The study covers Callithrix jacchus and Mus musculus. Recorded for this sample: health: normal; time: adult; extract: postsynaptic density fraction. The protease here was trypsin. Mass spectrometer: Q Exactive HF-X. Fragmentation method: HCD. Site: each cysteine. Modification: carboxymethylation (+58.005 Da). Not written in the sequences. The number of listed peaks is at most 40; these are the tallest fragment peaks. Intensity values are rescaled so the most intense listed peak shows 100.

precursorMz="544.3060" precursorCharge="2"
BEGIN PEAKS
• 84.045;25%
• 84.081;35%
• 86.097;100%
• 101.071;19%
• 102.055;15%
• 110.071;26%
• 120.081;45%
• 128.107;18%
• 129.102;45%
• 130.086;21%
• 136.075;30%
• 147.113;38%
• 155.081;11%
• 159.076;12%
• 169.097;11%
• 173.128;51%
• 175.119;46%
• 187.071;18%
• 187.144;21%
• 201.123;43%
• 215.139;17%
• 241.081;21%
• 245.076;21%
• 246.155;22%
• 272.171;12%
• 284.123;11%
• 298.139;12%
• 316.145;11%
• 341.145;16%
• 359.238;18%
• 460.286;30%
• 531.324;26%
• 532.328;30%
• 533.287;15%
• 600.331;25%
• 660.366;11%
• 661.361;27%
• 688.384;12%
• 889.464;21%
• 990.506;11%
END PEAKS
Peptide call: QATVEEIAVK (prob. 60%)
Neutral mass: 1086.597 Da
Peaks accounted for: 86.097 -> imm. L/I | 129.102 -> y(1)-H2O | 147.113 -> y(1) | 84.081 -> imm. K-NH3 | 84.045 -> imm. E-H2O | 130.086 -> y(1)-NH3 | 101.071 -> a(1) | 102.055 -> imm. E | 688.384 -> y(6) | 284.123 -> b(3)-NH3